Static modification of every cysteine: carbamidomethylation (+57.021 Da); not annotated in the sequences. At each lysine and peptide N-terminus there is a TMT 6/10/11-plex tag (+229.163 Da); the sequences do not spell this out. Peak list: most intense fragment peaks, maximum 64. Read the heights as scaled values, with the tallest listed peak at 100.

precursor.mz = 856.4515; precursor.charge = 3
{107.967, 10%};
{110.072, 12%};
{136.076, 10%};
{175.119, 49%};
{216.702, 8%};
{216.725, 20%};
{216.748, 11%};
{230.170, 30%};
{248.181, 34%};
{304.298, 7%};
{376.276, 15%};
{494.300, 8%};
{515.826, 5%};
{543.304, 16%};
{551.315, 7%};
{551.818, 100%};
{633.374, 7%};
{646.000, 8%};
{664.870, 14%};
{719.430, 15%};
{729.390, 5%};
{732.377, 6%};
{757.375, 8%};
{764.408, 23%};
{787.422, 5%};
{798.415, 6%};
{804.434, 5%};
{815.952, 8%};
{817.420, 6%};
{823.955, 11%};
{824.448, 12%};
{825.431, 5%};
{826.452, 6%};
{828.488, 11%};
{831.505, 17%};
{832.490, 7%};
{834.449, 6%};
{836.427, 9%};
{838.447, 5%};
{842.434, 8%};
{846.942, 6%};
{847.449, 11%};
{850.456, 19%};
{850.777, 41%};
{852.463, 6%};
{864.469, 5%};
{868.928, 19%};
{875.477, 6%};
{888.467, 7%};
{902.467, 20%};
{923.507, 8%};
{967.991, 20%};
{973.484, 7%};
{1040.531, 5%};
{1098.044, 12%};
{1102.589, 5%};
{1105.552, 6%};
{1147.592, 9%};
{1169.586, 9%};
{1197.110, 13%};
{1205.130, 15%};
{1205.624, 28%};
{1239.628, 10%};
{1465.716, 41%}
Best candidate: EKDRDPEAQFEMPYVVR
Probability: 0.99
Also possible: nothing close
Formula: C108[13C]8H181N27[15N]2O34S | Error: +2.8 ppm | Bond coverage: 10 of 16 | Protein: Protein arginine N-methyltransferase 5 (Prmt5, A6KGU5) | Organism: Rattus norvegicus | Precursor neutral mass: 2566.333 Da
Labelled peaks: 175.12 y1; 633.37 y5; 764.41 y6; 1040.53 y8; 1239.63 y10; 1465.72 y12; 868.93 y14²⁺; 831.51 b3; 494.30 b4²⁺; 551.82 b5²⁺; 664.87 b7²⁺; 902.47 b11²⁺; 967.99 b12²⁺; 1098.04 b14²⁺; 1147.59 b15²⁺; 1197.11 b16²⁺; 543.30 b5-NH3²⁺; 850.46 prec-H2O³⁺; 850.78 prec-NH3³⁺; 136.08 imm. Y; 230.17 whole tag

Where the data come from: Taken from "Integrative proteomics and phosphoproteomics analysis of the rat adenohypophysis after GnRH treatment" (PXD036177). organism=Rattus norvegicus. Recorded for this sample: material: adenohypophysis; multiplexed conditions: negative control and GnRH (gonadorelin) treated. Peptides were produced with trypsin as the protease. Setup: Q Exactive HF, HCD.